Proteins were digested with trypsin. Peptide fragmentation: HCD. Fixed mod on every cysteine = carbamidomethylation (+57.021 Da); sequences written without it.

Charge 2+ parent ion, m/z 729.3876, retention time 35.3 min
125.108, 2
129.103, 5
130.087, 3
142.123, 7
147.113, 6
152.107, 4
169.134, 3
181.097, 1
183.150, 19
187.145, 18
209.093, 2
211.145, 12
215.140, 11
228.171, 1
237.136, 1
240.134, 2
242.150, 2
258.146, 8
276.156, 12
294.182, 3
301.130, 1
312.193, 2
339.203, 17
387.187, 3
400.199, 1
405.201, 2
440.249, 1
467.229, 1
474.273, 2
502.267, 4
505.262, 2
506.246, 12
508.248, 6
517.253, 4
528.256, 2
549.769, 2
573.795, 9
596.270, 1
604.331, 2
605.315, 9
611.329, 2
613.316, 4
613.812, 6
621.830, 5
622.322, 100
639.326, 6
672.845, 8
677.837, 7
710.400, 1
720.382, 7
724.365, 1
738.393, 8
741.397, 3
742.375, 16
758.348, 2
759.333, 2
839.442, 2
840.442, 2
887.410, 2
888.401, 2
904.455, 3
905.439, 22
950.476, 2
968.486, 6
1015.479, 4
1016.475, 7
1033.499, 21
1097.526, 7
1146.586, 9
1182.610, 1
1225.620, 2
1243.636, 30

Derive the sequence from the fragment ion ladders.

Taking the precursor at m/z 729.3876 with its charge of 2+, we get a neutral mass of 1456.761 Da.

y-ion series, C-terminus onward, starting at 19.018 (water plus a proton):
y1 147.113: +128.095 = K
y2 276.156: +129.043 = E
y3 405.201: +129.045 = perhaps E
y4 506.246: +101.045 = T
y5 605.315: +99.069 = V
y6 742.375: +137.060 = H
y7 905.439: +163.064 = Y
y8 1033.499: +128.060 = Q
y9 1146.586: +113.087 = L/I
y10 1243.636: +97.050 = P
Subtracting the last y ion from MH+: 214.13 = tentatively L/I + T, order unknown

b ladder as read from the N-terminus, with a proton (1.007) as the base:
b2 215.140: +214.133 = tentatively L/I + T, order unknown
b3 312.193: +97.053 = P
b(n) 1182.610: +870.417 = a gap, not read here
Difference between MH+ less water and the last b ion: 257.15 = tentatively E + K, or R + T, order unknown

Putting the steps together: [214.133]PLQYHVT[129.045]EK. This is not a full sequence. Mass does not tell L from I, so L stands for either.

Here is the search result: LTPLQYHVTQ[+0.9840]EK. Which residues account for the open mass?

LT weighs 214.132, for the gap of 214.133.
Q[+0.9840] weighs 129.043, for the gap of 129.045.
Whole peptide: calculated 1456.756 Da, measured 1456.761.

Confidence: 99%
Peak assignments: {"y10(2+)": 622.322, "y10": 1243.636, "y7": 905.439, "y8": 1033.499, "PL-CO internal": 183.150, "a2": 187.145, "PLQ internal": 339.203, "y6": 742.375, "y2": 276.156, "y4": 506.246, "PL internal": 211.145, "b2": 215.140, "y9(2+)": 573.795, "y5": 605.315, "y9": 1146.586, "y2-H2O": 258.146, "PLQYHV internal": 738.393, "y11(2+)": 672.845, "y8-NH3": 1016.475, "parent-H2O(2+)": 720.382, "y1": 147.113, "y10-NH3(2+)": 613.812, "PLQYH internal": 639.326, "y8-H2O(2+)": 508.248, "y1-H2O": 129.103, "y8-H2O": 1015.479, "PLQY internal": 502.267, "y10-H2O(2+)": 613.316, "y8(2+)": 517.253, "b3-H2O": 294.182, "y3-H2O": 387.187, "y1-NH3": 130.087, "y3": 405.201, "b3": 312.193, "QYHV internal": 528.256, "LQ internal": 242.150, "y10-H2O": 1225.620, "TPLQ internal": 440.249, "y6-H2O": 724.365, "YH internal": 301.130, "HVTQ[+0.9840] internal": 467.229, "YHV internal": 400.199, "b10": 1182.610, "HV internal": 237.136}